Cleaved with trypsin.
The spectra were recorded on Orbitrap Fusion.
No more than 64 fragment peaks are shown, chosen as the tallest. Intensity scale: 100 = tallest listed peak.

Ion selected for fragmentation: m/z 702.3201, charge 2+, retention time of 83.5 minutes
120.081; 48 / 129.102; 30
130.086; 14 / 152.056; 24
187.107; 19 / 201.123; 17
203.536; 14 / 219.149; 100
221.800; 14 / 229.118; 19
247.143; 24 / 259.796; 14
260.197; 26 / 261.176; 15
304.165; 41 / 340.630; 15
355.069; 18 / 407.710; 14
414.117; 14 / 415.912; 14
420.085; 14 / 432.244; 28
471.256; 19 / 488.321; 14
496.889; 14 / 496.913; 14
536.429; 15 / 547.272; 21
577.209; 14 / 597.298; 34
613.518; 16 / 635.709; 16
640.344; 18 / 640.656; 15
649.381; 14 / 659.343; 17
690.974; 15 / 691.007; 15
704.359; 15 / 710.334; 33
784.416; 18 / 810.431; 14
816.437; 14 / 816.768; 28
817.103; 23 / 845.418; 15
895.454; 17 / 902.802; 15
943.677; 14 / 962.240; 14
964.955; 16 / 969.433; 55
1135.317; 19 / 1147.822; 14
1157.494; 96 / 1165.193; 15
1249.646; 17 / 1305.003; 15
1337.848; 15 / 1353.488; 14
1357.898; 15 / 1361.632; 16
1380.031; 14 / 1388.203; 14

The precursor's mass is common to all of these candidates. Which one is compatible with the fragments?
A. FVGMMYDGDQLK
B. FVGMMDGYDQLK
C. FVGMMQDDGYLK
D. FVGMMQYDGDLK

FVGMMQYDGDLK, option D. Matched b and y ions by option: 5 for A, 5 for B, 6 for C and 8 for D.

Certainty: 0.99
Labelled peaks: {"a2": 219.149, "y10": 1157.494, "y8": 969.433, "immonium F": 120.081, "b3": 304.165, "y6": 710.334, "y1-H2O": 129.102, "y4": 432.244, "y2": 260.197, "b2": 247.143, "y5": 547.272, "y1-NH3": 130.086}